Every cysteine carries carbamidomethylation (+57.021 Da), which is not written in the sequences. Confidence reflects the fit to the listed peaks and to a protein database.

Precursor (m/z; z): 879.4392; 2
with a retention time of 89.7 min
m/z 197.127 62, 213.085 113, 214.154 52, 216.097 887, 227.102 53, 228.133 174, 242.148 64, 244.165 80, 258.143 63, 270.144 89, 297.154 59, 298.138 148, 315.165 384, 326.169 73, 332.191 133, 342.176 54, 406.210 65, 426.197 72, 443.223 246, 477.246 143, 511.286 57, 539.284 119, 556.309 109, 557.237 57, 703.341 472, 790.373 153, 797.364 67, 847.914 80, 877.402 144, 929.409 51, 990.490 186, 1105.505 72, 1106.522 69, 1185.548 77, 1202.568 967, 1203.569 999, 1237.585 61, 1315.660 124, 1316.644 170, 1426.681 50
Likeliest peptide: TNVQLPDLSSPEAMQK
Chance of being right: 0.99
Precursor mass error: -1.5 ppm
Cleavages seen: 11 of 15
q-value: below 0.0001
Protein: TOM20 (MEDL_34111, A0A8S3SK54)
Observed mass: 1756.864 Da
Residues the ladder does not order: T1-N2, P11-E12, M14-K16
Identified fragments: y3 at 406.210, y4 at 477.246, y6 at 703.341, y7 at 790.373, y8 at 877.402, y9 at 990.490, y10 at 1105.505, y11 at 1202.568, y12 at 1315.660, b2 at 216.097, b3 at 315.165, b4 at 443.223, b5 at 556.309, y2-NH3 at 258.143, y11-NH3 at 1185.548, y13-NH3 at 1426.681, b3-H2O at 297.154, b3-NH3 at 298.138, b4-NH3 at 426.197, b5-NH3 at 539.284, internal PD at 213.085, internal QL-CO at 214.154, internal PE at 227.102, internal VQ at 228.133, internal QL at 242.148, internal LPD at 326.169, internal NVQ at 342.176, internal PEAMQ at 557.237, y11 13C at 1203.569

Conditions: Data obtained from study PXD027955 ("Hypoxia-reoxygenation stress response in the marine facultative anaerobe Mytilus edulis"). This one is from Mytilus edulis. Conditions of this sample: material: digestive gland mitochondria; extract: phosphoprotein enrichment; treatment: hypoxia-reoxygenation (10 min anoxia, 15 min reoxygenation). Enzymatic digestion was performed using trypsin. Measurements were performed with Q Exactive as the instrument.